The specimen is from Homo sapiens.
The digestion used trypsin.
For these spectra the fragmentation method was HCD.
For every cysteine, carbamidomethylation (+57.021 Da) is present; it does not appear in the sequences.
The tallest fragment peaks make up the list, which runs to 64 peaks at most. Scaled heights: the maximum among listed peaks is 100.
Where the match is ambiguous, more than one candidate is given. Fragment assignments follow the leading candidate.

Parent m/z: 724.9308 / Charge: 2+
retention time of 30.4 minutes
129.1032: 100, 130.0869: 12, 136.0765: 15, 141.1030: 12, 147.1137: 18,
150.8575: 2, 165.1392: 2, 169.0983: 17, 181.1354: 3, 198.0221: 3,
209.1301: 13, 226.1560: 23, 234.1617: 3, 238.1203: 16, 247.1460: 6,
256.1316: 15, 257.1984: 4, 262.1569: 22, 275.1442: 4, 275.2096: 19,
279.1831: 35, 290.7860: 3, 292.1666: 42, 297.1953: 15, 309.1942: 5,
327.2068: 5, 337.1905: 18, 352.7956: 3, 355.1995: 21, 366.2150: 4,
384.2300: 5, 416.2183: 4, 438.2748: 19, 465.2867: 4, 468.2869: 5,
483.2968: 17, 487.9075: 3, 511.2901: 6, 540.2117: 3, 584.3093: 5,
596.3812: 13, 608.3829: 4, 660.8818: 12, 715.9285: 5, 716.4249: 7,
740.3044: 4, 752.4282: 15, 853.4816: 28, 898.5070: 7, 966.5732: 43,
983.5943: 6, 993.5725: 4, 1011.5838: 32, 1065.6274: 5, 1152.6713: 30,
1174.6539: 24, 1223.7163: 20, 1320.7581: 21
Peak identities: {"y1+": 147.11, "y2+": 275.21, "y3+": 438.27, "y5+": 608.38, "y7+": 752.43, "y8+": 853.48, "y9+": 966.57, "y10+": 1065.63, "y11+": 1152.67, "y12+": 1223.72, "y13+": 1320.76, "y13++": 660.88, "b2+": 226.16, "b3+": 297.20, "b4+": 384.23, "b5+": 483.30, "b6+": 596.38, "b10+": 898.51, "b11+": 1011.58, "b12+": 1174.65, "y1-H2O+": 129.10, "y1-NH3+": 130.09, "y2-H2O+": 257.20, "b2-NH3+": 209.13, "b3-H2O+": 279.18, "b4-H2O+": 366.22, "b5-H2O+": 465.29, "b11-H2O+": 993.57, "a11+": 983.59, "prec-H2O++": 715.93, "prec-NH3++": 716.42, "PA-CO internal": 141.10, "PA internal": 169.10, "PAS-H2O internal": 238.12, "PAS internal": 256.13, "YK internal": 292.17, "PASV internal": 355.20, "PASVI internal": 468.29, "immonium Y": 136.08}
Top candidate: KPASVITSGGIYKK
Confidence: very strong, 99%
Modifications: none; Chemical formula: C66H113N17O19; Theoretical neutral mass: 1447.8399 Da; Matched intensity: 87%; Cleavages seen: 12 of 13; Species: Homo sapiens